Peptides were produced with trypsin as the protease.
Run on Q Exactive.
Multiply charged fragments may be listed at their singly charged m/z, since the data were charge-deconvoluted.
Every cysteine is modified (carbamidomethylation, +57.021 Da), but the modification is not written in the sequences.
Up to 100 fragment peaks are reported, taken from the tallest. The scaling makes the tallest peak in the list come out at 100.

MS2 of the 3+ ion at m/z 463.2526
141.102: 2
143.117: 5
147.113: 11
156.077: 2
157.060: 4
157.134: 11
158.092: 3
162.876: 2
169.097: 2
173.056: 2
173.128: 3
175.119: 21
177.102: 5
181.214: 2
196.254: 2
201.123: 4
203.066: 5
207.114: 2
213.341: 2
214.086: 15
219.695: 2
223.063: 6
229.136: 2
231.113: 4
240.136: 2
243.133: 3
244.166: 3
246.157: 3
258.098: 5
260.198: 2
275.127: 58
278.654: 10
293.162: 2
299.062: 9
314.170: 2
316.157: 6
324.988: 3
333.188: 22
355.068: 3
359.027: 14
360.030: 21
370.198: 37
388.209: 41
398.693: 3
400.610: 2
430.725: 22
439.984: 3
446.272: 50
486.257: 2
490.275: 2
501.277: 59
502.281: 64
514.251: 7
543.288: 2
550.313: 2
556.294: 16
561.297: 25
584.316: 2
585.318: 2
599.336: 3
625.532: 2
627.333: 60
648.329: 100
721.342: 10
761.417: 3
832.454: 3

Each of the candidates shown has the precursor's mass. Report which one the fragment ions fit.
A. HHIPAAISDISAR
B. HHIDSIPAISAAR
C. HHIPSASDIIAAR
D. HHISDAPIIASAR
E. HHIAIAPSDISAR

A; HHIPAAISDISAR.

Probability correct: 99%
Ion assignments:
ion	m/z
y1 +R	175.119
y2 +A	246.157
y3 +S	333.188
y4 +I	446.272
y5 +D	561.297
y6 +S	648.329
y7 +I	761.417
y8 +A	832.454
b2 +HH	275.127
b3 +I	388.209
b4++ +P	243.133
b5 +A	556.294
b5++	278.654
b6 +A	627.333
b6++	314.170
y1-NH3	158.092
y3-NH3	316.157
y5-H2O	543.288
b3-H2O	370.198
int PA-CO	141.102
int PA	169.097
int IS-CO	173.128
int IS	201.123
int SD	203.066
int PAA	240.136